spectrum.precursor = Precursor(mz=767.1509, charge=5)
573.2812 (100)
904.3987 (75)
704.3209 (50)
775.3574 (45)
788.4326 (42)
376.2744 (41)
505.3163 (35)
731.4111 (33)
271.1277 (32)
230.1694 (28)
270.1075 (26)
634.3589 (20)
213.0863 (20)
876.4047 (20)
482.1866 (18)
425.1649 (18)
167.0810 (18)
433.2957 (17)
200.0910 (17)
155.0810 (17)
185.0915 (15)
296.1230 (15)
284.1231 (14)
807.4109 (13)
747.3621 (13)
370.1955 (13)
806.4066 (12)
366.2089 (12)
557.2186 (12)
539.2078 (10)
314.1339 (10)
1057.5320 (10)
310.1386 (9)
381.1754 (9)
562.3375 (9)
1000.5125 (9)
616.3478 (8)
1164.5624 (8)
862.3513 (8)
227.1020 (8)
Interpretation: [TMT6plex]-GGGGDMAEPSEAGDAPPDDGPPGELGPDGPDGPEEK[TMT6plex]
Match probability: 90%
Mods: a TMT 6/10/11-plex tag on the N-terminus and a TMT 6/10/11-plex tag on K36
Error: +1.9 ppm
Intensity explained: 85%
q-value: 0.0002
Source protein: U1 small nuclear ribonucleoprotein 70 kDa (SNRNP70, P08621)
Organism: Homo sapiens
Precursor neutral mass: 3830.718 Da
Order taken from the database: G1-D5, P9-D28, P30-D31
Annotated peaks:
573.2812 (100) "b5"
904.3987 (75) "b8"
704.3209 (50) "b6"
775.3574 (45) "b7"
788.4326 (42) "y5"
376.2744 (41) "y1"
505.3163 (35) "y2"
731.4111 (33) "y4"
271.1277 (32) "?"
230.1694 (28) "tag ion"
270.1075 (26) "int. DGP"
634.3589 (20) "y3"
213.0863 (20) "int. PD"
876.4047 (20) "a8"
482.1866 (18) "int. PPDDG"
425.1649 (18) "int. PPDD"
167.0810 (18) "int. PS-H2O"
433.2957 (17) "?"
200.0910 (17) "?"
155.0810 (17) "int. GP"
185.0915 (15) "int. PS"
296.1230 (15) "int. EPS-H2O"
284.1231 (14) "int. DAP"
807.4109 (13) "?"
747.3621 (13) "a7"
370.1955 (13) "?"
806.4066 (12) "?"
366.2089 (12) "y4 2+"
557.2186 (12) "int. PSEAGD"
539.2078 (10) "int. PDGPDG"
314.1339 (10) "int. EPS"
1057.5320 (10) "y8"
310.1386 (9) "int. PPD"
381.1754 (9) "int. DAPP"
562.3375 (9) "?"
1000.5125 (9) "y7"
616.3478 (8) "y3-H2O"
1164.5624 (8) "?"
862.3513 (8) "?"
227.1020 (8) "int. EP"

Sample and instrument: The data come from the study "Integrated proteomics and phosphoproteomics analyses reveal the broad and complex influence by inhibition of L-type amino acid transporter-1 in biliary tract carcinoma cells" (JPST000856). The sample derives from Homo sapiens. Peptides were generated by digestion with trypsin. Instrument = Q Exactive.